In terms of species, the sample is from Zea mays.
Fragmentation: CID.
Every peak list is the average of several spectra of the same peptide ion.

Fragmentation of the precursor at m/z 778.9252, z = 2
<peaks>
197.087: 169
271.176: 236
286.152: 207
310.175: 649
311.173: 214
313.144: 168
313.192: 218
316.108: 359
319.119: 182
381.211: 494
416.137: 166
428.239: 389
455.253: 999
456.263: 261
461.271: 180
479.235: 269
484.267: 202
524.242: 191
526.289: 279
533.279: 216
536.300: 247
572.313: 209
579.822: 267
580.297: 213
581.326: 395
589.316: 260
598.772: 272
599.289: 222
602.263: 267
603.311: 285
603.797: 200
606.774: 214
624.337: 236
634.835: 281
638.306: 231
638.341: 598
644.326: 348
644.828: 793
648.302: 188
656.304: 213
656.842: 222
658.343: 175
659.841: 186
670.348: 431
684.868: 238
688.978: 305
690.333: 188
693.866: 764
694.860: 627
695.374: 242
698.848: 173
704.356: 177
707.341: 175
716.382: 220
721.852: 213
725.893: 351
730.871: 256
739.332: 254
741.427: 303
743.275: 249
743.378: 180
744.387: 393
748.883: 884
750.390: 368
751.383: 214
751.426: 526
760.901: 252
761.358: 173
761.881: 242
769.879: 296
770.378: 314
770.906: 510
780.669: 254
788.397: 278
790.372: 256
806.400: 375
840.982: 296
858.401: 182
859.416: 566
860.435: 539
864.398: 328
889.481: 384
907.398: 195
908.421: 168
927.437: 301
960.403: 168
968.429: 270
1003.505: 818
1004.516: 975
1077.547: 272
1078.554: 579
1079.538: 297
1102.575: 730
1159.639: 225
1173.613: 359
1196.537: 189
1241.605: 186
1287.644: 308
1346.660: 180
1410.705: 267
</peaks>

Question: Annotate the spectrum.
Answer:
310.175 y2
381.211 y3
581.326 y5
638.341 y6
751.426 y7
1003.505 y9
1102.575 y10
1173.613 y11
1287.644 y12
644.326 y12++
693.866 y13++
743.378 y14++
455.253 b5
806.400 b8
1077.547 b11
624.337 b13++
1410.705 b14
684.868 y13-H2O++
536.300 b6-H2O
788.397 b8-H2O
579.822 b12-H2O++
580.297 b12-NH3++
311.173 y2 iso1
456.263 b5 iso1
1004.516 y9 iso1

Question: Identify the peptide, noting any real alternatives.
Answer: AVVNAVDHLGTVAYK, very strong, 99%